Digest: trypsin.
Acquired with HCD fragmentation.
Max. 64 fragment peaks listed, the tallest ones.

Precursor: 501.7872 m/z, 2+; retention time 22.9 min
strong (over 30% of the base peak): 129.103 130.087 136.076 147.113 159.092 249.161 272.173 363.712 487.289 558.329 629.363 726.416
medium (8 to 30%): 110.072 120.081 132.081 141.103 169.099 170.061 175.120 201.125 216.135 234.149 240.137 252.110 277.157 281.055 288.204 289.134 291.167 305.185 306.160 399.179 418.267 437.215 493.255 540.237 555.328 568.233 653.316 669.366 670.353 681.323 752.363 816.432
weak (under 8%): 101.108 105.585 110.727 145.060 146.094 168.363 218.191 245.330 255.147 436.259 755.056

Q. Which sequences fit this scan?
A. YLPAAPVGSK (very strong, 99%)

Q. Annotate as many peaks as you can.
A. imm K (101.11), y1-H2O (129.10), y1-NH3 (130.09), imm Y (136.08), internal PA-CO (141.10), internal GS (145.06), y1 (147.11), internal PA (169.10), y2-H2O (216.14), y2 (234.15), internal PAA (240.14), a2 (249.16), b2 (277.16), y3 (291.17), y8++ (363.71), internal PAAPV (436.26), y5 (487.29), y6 (558.33), y7 (629.36), y8 (726.42)